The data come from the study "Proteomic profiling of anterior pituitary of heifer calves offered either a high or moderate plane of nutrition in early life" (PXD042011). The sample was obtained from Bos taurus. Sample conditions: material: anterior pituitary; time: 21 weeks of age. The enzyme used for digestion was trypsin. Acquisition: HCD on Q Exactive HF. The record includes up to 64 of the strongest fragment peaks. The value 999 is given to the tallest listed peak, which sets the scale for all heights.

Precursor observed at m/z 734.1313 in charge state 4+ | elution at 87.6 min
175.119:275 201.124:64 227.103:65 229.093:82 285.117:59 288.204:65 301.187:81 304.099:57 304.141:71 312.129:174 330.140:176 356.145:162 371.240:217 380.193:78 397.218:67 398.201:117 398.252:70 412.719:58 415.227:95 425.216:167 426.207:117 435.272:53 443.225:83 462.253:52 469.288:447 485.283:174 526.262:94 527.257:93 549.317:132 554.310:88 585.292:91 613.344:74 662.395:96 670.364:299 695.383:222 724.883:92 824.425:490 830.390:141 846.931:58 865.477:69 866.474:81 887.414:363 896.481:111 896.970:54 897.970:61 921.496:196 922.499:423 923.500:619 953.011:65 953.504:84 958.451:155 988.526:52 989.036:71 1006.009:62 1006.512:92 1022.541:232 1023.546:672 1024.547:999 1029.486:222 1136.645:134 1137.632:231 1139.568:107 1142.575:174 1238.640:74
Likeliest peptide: RAAVAPEEVSEVIFGHVLAAGC[Carbamidomethyl]GQNPVR
Confidence: 0.99
Molecular formula: C127H205N39O39S
Calculated monoisotopic mass: 2932.4978 Da
Precursor mass error: -0.6 ppm
Bond coverage: 18 of 27
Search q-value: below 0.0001
From protein: Acetyl-CoA acetyltransferase 2 (ACAT2, Q17QI3)
Fragment ions: [(923.500, "b9"), (824.425, "b8"), (469.288, "b5"), (887.414, "y8"), (670.364, "y6"), (175.119, "y1"), (1029.486, "y10"), (695.383, "b7"), (371.240, "y3"), (485.283, "y4"), (1142.575, "y11"), (356.145, "internal PEE"), (958.451, "y9"), (830.390, "y7"), (549.317, "b6-NH3"), (896.481, "b17++"), (1139.568, "b11"), (1006.512, "y19++ M+1"), (953.504, "y18-H2O++"), (613.344, "y5"), (1238.640, "b12"), (989.036, "b19++ M+1"), (398.252, "b4"), (953.011, "b18++"), (227.103, "internal PE"), (1006.009, "y19++"), (897.970, "y17++"), (846.931, "b16++"), (412.719, "b8++"), (462.253, "b9++"), (988.526, "b19++")]
Looks chimeric with: GGNTLTGMALNFIR, charge 2, m/z 732.89; its peaks: b3 229.093, y2 288.204, b4 330.140, y3 435.272, b5 443.225, y5 662.395, y8 921.496, y9 1022.541